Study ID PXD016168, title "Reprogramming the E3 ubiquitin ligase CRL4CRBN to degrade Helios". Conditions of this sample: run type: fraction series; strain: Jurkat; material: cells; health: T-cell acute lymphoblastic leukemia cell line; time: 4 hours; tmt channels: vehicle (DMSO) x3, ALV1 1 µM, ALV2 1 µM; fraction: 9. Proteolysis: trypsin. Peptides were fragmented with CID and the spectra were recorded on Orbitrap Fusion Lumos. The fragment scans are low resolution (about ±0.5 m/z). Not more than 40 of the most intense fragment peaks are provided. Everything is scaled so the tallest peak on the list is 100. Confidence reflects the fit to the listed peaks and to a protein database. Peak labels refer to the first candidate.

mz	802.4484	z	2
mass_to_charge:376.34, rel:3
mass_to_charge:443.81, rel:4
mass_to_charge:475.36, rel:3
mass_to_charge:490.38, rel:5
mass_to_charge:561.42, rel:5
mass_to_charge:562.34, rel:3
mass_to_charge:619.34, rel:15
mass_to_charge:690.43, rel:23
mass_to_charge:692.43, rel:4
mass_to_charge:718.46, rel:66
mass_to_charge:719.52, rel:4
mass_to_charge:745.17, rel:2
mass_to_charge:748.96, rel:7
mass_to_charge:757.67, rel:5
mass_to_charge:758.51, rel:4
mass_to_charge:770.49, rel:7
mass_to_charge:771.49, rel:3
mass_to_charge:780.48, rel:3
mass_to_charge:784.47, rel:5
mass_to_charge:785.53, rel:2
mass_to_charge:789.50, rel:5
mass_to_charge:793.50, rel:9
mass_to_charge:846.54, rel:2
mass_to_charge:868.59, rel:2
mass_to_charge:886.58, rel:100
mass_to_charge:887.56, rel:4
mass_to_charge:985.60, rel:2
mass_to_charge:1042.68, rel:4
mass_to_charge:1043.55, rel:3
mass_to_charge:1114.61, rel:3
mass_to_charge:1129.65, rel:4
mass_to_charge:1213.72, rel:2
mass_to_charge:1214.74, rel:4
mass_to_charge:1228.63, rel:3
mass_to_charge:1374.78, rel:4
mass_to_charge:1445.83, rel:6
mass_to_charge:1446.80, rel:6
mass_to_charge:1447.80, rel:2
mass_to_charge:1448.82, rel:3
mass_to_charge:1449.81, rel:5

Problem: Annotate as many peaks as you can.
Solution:
376.34: y1+
490.38: y3+
561.42: y4+
692.43: y5+
789.50: y6+
886.58: y7+
443.81: y7++
985.60: y8+
1042.68: y9+
1129.65: y10+
475.36: b3+
562.34: b4+
619.34: b5+
718.46: b6+
1043.55: b9+
1114.61: b10+
1228.63: b12+
868.59: y7-H2O+
1213.72: y11-NH3+
690.43: a6+
793.50: precursor-H2O++
719.52: b6+ M+1
887.56: y7+ M+1

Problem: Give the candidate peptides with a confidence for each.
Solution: [+229.1629]-SGTSGVPPMAGGK[+229.1629] - near certain, 99%

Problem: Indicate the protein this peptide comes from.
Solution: Kinesin-like protein KIFC1 (KIFC1, Q9BW19), residues 117 to 129.

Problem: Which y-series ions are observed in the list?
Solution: y1, y3, y4, y5, y6, y7, y8, y9 and y10.

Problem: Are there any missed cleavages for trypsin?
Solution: No, none.